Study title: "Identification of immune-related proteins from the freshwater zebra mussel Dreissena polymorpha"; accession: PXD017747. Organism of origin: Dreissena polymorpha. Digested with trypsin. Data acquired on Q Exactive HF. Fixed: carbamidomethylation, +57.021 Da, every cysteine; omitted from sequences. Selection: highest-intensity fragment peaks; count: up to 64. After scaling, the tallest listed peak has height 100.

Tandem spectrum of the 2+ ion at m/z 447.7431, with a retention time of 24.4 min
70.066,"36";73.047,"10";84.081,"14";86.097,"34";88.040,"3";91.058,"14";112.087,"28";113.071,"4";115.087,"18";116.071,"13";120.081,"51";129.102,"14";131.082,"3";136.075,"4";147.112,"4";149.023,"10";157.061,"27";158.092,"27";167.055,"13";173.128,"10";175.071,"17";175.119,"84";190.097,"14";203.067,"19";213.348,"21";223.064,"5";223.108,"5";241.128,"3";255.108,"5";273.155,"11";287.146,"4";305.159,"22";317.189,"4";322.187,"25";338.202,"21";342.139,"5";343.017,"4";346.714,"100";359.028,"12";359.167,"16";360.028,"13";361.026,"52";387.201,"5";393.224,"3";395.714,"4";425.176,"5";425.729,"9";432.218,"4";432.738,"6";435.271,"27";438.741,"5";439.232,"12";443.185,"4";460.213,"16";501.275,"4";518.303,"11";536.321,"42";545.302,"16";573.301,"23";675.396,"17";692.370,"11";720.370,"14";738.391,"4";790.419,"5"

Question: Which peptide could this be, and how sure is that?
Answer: SDRTIFR
ID confidence: 0.99

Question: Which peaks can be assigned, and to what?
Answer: 86.097 = imm(L/I), 88.040 = imm(D), 112.087 = imm(R-NH3), 120.081 = imm(F), 158.092 = y1-NH3, 175.071 = a2, 175.119 = y1, 203.067 = b2, 305.159 = y2-NH3, 322.187 = y2, 338.202 = y5-NH3++, 342.139 = b3-NH3, 346.714 = y5++, 359.167 = b3, 395.714 = y6-NH3++, 432.218 = a4, 435.271 = y3, 438.741 = precursor-H2O++, 439.232 = precursor-NH3++, 443.185 = b4-NH3, 460.213 = b4, 518.303 = y4-H2O, 536.321 = y4, 545.302 = a5, 573.301 = b5, 675.396 = y5-NH3, 692.370 = a6, 720.370 = b6, 790.419 = y6-NH3

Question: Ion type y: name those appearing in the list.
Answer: y1, y2, y3, y4 and y5.

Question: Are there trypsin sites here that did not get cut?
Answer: 1 left uncut: after R3.

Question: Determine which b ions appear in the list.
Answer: b2, b3, b4, b5 and b6.